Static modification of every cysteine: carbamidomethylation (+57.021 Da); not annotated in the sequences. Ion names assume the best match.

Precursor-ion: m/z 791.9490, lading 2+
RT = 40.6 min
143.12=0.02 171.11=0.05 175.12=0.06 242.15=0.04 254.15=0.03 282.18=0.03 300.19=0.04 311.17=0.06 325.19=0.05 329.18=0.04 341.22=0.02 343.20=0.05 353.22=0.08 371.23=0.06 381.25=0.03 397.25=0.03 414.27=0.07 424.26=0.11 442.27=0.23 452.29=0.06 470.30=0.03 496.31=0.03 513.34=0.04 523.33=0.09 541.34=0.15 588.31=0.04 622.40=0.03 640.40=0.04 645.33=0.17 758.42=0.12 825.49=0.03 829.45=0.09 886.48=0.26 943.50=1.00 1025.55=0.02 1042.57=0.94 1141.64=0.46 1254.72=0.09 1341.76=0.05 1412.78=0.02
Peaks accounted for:
m/z 143.12: a2+
m/z 171.11: b2+
m/z 175.12: y1+
m/z 242.15: b3+
m/z 282.18: int(SLV-H2O)
m/z 300.19: int(SLV)
m/z 311.17: b4-H2O+
m/z 329.18: b4+
m/z 343.20: int(AASL)
m/z 371.23: int(ASLV)
m/z 414.27: a5+
m/z 424.26: b5-H2O+
m/z 442.27: b5+
m/z 513.34: a6+
m/z 523.33: b6-H2O+
m/z 541.34: b6+
m/z 588.31: y5+
m/z 622.40: b7-H2O+
m/z 640.40: b7+
m/z 645.33: y6+
m/z 758.42: y7+
m/z 825.49: b10+
m/z 829.45: y8+
m/z 886.48: y9+
m/z 943.50: y10+
m/z 1042.57: y11+
m/z 1141.64: y12+
m/z 1254.72: y13+
m/z 1341.76: y14+
m/z 1412.78: y15+
Best candidate: VAASLVVGGALGNLADR
Probability correct: 0.99
Modified residues: none | Intensity explained: 92% | Bonds covered: 12 of 16 | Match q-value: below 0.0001 | Precursor neutral mass: 1581.883 Da | Residues whose order the peaks leave open: V1-A2, N13-D16

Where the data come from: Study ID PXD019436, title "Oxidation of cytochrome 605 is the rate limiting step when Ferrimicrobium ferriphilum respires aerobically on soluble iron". The sample was obtained from Ferrimicrobium acidiphilum DSM 19497. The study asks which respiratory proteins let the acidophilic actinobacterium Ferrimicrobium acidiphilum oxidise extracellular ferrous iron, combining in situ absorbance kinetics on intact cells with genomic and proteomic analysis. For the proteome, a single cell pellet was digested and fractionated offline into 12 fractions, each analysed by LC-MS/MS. Sample details: strain: DSM 19497; material: cells. Proteolysis was carried out with trypsin. MS instrument: Orbitrap Fusion | fragmentation: HCD.